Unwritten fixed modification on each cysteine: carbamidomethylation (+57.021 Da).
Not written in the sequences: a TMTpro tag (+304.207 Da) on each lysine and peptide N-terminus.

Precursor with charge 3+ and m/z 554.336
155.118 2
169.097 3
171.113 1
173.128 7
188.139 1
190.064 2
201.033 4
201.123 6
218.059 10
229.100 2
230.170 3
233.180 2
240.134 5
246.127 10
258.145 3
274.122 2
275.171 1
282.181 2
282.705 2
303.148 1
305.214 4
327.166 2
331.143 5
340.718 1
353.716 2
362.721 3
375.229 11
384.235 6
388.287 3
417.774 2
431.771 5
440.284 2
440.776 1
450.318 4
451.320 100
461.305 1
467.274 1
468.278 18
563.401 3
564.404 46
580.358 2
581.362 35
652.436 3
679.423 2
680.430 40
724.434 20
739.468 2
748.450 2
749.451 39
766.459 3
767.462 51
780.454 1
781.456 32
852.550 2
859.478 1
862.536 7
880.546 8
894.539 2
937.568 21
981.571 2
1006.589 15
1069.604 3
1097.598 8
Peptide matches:
- YLVSLGCIK, probability 99%
Modifications: only the fixed ones
Explained intensity: 85%
Backbone bonds with an ion: 8 of 8
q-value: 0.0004
Source protein: Importin subunit alpha-7 (Kpna6, O35345)
Labelled peaks:
* 171.113 = int. LG
* 173.128 = int. SL-CO
* 190.064 = int. GC-CO
* 201.123 = int. SL
* 218.059 = int. GC
* 240.134 = int. SLG-H2O
* 246.127 = int. CI-CO
* 258.145 = int. SLG
* 274.122 = int. CI
* 282.705 = y2(2+)
* 305.214 = whole tag
* 331.143 = int. LGC
* 362.721 = y3(2+)
* 440.284 = a1
* 451.320 = y1
* 468.278 = b1
* 564.404 = y2
* 581.362 = b2
* 652.436 = a3
* 680.430 = b3
* 724.434 = y3
* 739.468 = a4
* 749.451 = b4-H2O
* 767.462 = b4
* 781.456 = y4
* 852.550 = a5
* 862.536 = b5-H2O
* 880.546 = b5
* 894.539 = y5
* 937.568 = b6
* 981.571 = y6
* 1069.604 = a7
* 1097.598 = b7

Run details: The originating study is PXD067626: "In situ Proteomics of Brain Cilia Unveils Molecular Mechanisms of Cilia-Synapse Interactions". Species of origin: Mus musculus. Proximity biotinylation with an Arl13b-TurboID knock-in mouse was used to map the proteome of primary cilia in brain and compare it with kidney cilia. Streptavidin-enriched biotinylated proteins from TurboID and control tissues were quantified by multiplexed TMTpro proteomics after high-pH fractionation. Sample details: extract: streptavidin-enriched biotinylated proteins; fraction: fraction 11. Cleavage enzyme: trypsin. Method used for fragmentation: HCD.